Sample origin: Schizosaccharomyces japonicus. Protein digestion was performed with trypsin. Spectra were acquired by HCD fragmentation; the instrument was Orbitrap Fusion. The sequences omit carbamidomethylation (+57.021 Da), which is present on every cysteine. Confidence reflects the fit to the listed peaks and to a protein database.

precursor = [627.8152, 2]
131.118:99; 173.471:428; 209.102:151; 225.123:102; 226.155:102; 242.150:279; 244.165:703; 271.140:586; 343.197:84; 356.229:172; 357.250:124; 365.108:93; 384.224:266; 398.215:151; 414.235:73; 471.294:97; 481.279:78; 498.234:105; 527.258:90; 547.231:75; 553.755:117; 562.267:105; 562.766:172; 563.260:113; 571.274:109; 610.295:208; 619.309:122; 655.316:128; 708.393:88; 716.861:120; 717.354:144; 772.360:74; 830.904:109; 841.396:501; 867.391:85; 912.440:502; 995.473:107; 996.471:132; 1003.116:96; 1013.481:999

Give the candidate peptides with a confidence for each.
1. LQTAWQEHNK [99%]

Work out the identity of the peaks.
398.215 (y3); 527.258 (y4); 655.316 (y5); 841.396 (y6); 912.440 (y7); 1013.481 (y8); 571.274 (y9++); 242.150 (b2); 343.197 (b3); 414.235 (b4); 995.473 (y8-H2O); 498.234 (y8-H2O++); 562.267 (y9-H2O++); 562.766 (y9-NH3++); 225.123 (b2-NH3); 996.471 (y8-H2O 13C)

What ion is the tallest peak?
Ion y8 is the peak at m/z 1013.481: the last 8 residues (TAWQEHNK), charge 1+.